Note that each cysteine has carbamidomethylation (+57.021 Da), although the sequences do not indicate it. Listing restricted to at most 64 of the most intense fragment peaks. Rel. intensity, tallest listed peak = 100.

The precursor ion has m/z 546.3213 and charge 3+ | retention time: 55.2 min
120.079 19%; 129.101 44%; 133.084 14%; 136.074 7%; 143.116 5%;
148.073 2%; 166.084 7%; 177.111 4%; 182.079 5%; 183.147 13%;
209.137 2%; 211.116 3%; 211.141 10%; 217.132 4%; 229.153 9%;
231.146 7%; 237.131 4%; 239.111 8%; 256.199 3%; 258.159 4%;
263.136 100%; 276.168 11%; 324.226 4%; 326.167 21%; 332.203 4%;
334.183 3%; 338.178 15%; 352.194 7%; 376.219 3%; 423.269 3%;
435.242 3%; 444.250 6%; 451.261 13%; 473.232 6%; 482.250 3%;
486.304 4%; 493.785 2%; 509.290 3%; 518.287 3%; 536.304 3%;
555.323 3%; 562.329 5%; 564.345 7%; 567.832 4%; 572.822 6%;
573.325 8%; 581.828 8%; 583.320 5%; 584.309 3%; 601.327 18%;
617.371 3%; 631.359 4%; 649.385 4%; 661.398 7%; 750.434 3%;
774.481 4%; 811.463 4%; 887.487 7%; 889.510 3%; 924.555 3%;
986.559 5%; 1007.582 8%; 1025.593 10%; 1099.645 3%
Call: KFPLDPLITHVLPF
Certainty: very strong, 99%
Modified residues: none | Share of listed intensity explained: 67% | Backbone bonds with an ion: 9 of 13 | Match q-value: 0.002 | Precursor neutral mass: 1635.942 Da | Order not fixed by the main ion series: K1-F2, P3-L4, P6-L7, I8-T9
Ion assignments: {"y2": 263.136, "PLD internal": 326.167, "immonium F": 120.079, "b5": 601.327, "THV internal": 338.178, "ITHV internal": 451.261, "PL-CO internal": 183.147, "b2": 276.168, "b9": 1025.593, "PL internal": 211.141, "b10(2+)": 581.828, "TH internal": 239.111, "b10-H2O(2+)+i": 573.325, "b9-H2O": 1007.582, "y1": 166.084, "ITH internal": 352.194, "PLITHV internal": 661.398, "FPLD internal": 473.232, "b10-H2O(2+)": 572.822, "PLITH internal": 562.329, "b5-H2O": 583.320, "b11(2+)": 631.359, "b7": 811.463, "b4": 486.304, "PLDPLI internal": 649.385, "b2-H2O": 258.159, "HV internal": 237.131, "PLI internal": 324.226, "PLDPL internal": 536.304, "TH-CO internal": 211.116, "ITH-H2O internal": 334.183, "y3": 376.219, "y1-H2O": 148.073, "HV-CO internal": 209.137}

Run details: Proteins were proteolysed with trypsin. Fragmentation = HCD.